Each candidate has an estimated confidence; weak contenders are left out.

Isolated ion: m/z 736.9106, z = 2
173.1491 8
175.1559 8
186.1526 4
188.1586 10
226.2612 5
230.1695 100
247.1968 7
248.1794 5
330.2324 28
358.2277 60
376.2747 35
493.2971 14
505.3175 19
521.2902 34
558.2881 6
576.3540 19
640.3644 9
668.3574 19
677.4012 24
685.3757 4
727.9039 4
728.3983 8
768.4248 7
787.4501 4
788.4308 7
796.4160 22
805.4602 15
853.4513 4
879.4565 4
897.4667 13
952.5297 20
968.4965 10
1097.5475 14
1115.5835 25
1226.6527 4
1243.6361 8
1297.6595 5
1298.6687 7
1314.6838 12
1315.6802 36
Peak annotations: {"230.1695": "whole tag", "358.2277": "b1", "376.2747": "y1", "521.2902": "b2", "330.2324": "a1", "1115.5835": "y7", "677.4012": "y4", "796.4160": "b4", "952.5297": "y6", "576.3540": "y3", "668.3574": "b3", "505.3175": "y2", "805.4602": "y5", "493.2971": "a2", "1097.5475": "b7", "897.4667": "b5", "968.4965": "b6", "640.3644": "a3", "728.3983": "parent-NH3^2+", "788.4308": "y5-NH3", "768.4248": "a4", "727.9039": "parent-H2O^2+", "787.4501": "y5-H2O", "879.4565": "b5-H2O"}
Putative peptide: [+229.1629]-QYFQTAEK[+229.1629]
Conf.: 99%
Other candidates: none found
Theoretical neutral mass: 1471.8077 Da | Backbone bonds with an ion: 7 of 7 | Taxon: Homo sapiens | Residues whose order the peaks leave open: none

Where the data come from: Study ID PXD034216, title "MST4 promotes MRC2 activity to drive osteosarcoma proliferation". The analysed material came from Homo sapiens. Recorded for this sample: strain: SaOS-2; material: osteosarcoma cells; tmt mix: MST4 overexpression and empty vector control, three replicates each. Protease for the digest: trypsin. Spectra were recorded on Orbitrap Fusion using HCD fragmentation.